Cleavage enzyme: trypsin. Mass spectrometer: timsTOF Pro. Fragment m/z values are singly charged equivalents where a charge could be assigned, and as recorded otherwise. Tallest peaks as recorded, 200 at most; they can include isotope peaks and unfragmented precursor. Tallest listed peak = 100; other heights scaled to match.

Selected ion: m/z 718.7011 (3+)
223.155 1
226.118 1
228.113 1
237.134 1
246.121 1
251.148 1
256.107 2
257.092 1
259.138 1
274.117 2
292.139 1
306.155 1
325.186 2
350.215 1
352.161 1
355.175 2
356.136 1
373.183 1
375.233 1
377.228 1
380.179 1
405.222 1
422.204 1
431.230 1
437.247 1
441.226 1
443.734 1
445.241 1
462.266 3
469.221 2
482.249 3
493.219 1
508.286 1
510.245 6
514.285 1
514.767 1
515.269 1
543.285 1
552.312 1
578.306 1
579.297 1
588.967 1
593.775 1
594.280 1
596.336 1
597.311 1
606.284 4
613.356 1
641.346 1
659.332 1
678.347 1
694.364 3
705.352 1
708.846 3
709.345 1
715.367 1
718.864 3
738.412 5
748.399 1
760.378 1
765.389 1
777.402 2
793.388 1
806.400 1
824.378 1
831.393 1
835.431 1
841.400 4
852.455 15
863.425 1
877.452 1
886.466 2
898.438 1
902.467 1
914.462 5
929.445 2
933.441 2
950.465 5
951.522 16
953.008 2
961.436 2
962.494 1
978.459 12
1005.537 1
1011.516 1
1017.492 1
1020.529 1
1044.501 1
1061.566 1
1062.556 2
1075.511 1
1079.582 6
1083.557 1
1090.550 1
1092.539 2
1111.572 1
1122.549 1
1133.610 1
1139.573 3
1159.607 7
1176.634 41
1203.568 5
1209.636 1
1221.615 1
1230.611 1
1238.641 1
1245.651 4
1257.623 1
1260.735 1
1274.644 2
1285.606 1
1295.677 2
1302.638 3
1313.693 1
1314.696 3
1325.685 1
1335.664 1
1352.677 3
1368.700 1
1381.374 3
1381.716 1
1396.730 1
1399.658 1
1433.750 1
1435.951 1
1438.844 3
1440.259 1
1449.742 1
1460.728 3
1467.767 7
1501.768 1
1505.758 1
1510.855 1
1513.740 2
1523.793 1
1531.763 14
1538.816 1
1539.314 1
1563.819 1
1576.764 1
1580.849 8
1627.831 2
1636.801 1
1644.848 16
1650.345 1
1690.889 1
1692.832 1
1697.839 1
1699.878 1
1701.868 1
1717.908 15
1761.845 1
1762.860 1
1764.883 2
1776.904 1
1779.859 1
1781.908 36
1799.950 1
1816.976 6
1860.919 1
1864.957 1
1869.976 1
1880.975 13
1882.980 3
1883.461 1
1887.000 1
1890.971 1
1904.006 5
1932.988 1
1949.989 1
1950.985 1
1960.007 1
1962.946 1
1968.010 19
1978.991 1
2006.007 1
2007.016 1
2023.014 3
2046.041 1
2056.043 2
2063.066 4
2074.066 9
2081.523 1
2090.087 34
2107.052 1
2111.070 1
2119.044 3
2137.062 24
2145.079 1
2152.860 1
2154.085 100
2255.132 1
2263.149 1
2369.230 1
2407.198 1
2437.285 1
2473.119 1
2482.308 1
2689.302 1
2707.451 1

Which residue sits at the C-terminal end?
That is arginine (R).

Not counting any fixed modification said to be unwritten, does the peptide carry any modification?
Yes (oxidation on M7).

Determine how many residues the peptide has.
18 residues.

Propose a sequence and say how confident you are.
WSVHIAM[Oxidation]HPQVNIYSVTR, confident, 99%

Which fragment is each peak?
ion	m/z
y3	375.23
y4	462.27
y6	738.41
y7	852.46
y8	951.52
y9	1079.58
y10	1176.63
y11	1313.69
y12	1460.73
y13	1531.76
y14	1644.85
y15	1781.91
y16	1880.98
y17	1968.01
b2	274.12
b3	373.18
b4	510.25
b6	694.36
b7	841.40
b8	978.46
b9	1075.51
b10	1203.57
b11	1302.64
b12 2+	708.85
b13 2+	765.39
b14	1692.83
b15	1779.86
y2-NH3	259.14
y4-NH3	445.24
y7-NH3	835.43
y9-H2O	1061.57
y9-NH3	1062.56
y10-NH3	1159.61
y11-H2O	1295.68
y12-CH4SO	1396.73
y13-CH4SO	1467.77
y14-CH4SO	1580.85
y14-NH3	1627.83
y15-CH4SO	1717.91
y15-NH3	1764.88
y16-CH4SO	1816.98
y17-CH4SO	1904.01
y17-H2O	1949.99
b2-H2O	256.11
b3-H2O	355.18
b7-CH4SO	777.40
b8-CH4SO	914.46
b9-CH4SO	1011.52
b10-CH4SO	1139.57
b10-NH3 2+	593.78
b11-CH4SO	1238.64
b11-NH3	1285.61
b12-CH4SO	1352.68
b12-NH3	1399.66
b15-H2O	1761.85
b16-H2O	1860.92
b17-NH3	1962.95
a2	246.12
a4	482.25
a8	950.47
a11	1274.64
precursor	2154.09
int(HI-CO)	223.16
int(PQ)	226.12
int(VH)	237.13
int(HI)	251.15
int(PQV)	325.19
int(VHI)	350.22
int(AM[Oxidation]H)	356.14
int(SVHI)	437.25
int(HIAM[Oxidation])	469.22
int(PQVNI)	552.31
b10-NH3 2+ M+1	594.28
b12 2+ M+1	709.35
b15-H2O M+1	1762.86
y17-H2O M+1	1950.99

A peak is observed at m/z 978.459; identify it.
What appears at m/z 978.459 is b8, namely the first 8 residues (WSVHIAMH), charge 1+.

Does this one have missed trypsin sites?
It has none.

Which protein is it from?
Fascin (Fscn1, Q61553), residues 132 to 149.